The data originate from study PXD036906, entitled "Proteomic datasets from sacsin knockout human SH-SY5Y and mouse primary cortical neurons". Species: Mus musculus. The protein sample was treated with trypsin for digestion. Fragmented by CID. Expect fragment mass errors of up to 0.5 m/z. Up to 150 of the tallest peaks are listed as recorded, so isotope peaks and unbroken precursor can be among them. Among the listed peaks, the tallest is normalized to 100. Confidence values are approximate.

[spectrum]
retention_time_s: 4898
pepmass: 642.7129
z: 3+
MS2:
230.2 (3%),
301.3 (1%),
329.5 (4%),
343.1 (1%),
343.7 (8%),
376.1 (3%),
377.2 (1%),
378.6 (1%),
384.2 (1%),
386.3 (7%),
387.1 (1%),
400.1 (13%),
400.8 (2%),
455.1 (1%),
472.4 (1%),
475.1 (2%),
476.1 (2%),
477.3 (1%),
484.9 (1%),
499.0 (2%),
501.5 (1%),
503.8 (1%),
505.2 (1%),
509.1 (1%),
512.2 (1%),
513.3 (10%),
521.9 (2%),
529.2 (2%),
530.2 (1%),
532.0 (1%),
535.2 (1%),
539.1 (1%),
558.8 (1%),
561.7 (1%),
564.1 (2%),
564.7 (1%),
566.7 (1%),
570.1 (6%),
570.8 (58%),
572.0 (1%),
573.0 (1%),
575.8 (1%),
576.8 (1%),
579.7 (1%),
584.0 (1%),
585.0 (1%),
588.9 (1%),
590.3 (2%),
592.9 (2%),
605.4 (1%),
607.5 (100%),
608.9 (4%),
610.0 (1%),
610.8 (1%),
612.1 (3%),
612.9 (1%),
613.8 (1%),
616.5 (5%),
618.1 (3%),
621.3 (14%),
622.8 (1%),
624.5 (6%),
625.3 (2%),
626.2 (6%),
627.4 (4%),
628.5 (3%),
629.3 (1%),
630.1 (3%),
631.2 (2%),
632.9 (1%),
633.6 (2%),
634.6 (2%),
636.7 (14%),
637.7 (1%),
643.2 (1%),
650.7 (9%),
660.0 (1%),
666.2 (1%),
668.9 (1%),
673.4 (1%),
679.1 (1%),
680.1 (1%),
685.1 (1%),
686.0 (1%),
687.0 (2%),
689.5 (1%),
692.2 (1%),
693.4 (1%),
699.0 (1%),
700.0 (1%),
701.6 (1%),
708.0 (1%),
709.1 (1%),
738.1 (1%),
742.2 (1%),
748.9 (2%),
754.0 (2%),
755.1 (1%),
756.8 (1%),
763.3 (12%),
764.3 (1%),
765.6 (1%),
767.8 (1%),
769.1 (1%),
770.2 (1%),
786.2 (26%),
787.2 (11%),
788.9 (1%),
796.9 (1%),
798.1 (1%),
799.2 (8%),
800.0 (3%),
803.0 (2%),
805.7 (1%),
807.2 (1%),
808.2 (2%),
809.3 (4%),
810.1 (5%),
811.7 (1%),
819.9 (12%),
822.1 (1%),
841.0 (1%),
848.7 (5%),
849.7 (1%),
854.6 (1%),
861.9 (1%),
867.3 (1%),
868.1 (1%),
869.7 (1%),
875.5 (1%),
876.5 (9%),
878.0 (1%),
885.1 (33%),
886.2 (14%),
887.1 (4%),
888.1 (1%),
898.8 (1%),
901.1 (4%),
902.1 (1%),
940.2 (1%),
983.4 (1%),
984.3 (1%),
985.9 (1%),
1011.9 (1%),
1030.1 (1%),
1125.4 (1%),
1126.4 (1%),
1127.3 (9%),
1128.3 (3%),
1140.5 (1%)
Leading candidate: [TMT6plex]-VK[TMT6plex]LPEDC[Carbamidomethyl]PQLLR, very strong
Calculated mass: 1925.1174 Da | Precursor mass error: -0.3 ppm | Intensity explained: 40% | Cleavages seen: 9 of 11 | Source protein: Plexin-A4 (Plxna4, Q80UG2) | Precursor neutral mass: 1925.117 Da | Order taken from the database: V1-K2, P4-E5
Assigned peaks: 529.2 y4, 626.2 y5 +P, 786.2 y6 +C[Carbamidomethyl], 901.1 y7 +D, 1127.3 y9 +PE, 621.3 y10(2+) +L, 343.7 b2(2+) +[TMT6plex]-VK[TMT6plex], 400.1 b3(2+) +L, 513.3 b5(2+) +PE, 570.8 b6(2+) +D, 650.7 b7(2+) +C[Carbamidomethyl], 763.3 b9(2+) +PQ, 819.9 b10(2+) +L, 876.5 b11(2+) +L, 636.7 parent-H2O(3+), 530.2 y4+i, 787.2 y6+i, 902.1 y7+i, 1128.3 y9+i